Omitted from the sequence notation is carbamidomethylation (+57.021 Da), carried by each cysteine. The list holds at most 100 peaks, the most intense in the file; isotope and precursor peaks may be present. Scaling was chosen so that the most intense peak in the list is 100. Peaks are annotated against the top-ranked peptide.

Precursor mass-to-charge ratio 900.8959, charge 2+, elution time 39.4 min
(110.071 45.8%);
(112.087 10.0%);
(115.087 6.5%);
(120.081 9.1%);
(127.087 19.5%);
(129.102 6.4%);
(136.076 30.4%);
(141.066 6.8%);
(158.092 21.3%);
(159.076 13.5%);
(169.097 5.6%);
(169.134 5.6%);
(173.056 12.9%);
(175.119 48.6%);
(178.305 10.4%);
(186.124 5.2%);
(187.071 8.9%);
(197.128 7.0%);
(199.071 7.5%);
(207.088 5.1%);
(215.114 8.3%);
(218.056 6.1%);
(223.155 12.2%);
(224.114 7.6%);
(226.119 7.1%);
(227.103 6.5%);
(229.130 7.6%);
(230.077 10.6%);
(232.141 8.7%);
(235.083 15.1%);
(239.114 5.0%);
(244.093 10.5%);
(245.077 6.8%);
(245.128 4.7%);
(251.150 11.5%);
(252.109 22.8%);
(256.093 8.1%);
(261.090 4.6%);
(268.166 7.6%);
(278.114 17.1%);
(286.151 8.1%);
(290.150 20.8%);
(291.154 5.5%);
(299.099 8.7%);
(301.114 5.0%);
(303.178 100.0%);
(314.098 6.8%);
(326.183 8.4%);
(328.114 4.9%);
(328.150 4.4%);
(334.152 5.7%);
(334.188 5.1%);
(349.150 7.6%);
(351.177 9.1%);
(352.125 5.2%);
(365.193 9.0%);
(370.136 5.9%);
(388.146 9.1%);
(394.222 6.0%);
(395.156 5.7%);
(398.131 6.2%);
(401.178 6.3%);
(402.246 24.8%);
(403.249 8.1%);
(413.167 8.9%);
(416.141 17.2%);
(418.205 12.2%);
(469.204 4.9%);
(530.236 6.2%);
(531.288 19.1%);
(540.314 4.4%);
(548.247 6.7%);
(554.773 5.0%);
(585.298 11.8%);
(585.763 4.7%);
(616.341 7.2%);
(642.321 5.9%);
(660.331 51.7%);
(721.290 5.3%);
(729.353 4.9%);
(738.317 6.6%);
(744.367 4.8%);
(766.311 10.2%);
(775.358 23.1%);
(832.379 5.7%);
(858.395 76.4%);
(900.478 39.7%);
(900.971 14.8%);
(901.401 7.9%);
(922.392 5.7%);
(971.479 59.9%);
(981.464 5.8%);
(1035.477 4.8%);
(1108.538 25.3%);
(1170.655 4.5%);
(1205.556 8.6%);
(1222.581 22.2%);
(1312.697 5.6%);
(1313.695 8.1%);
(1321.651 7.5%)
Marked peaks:
175.119,y1
232.141,y2
303.178,y3
418.205,y4
531.288,y5
660.331,y6
775.358,y7
922.392,y8
1035.477,y9
173.056,b2
230.077,b3
416.141,b5
766.311,b8
158.092,y1-NH3
215.114,y2-NH3
286.151,y3-NH3
401.178,y4-NH3
642.321,y6-H2O
858.395,y8-CH4SO
971.479,y9-CH4SO
1108.538,y10-CH4SO
1222.581,y11-CH4SO
1321.651,y12-CH4SO
398.131,b5-H2O
388.146,a5
738.317,a8
244.093,int(GN[Deamidated]A)
301.114,int(GGN[Deamidated]A)
351.177,int(VNH)
365.193,int(NHL)
110.071,imm. H
112.087,imm. R-NH3
ID: DGGN[Deamidated]AVNHLM[Oxidation]DELDAGR 95%
Precursor mass error: +1.6 ppm
Matched intensity: 53%
Cleavages seen: 12 of 16
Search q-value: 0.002
Precursor neutral mass: 1799.777 Da

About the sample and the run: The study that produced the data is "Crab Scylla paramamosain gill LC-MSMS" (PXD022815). The sample under study is from Scylla paramamosain. Peptides were generated by digestion with trypsin. Instrument = Orbitrap Fusion Lumos; fragmentation = HCD.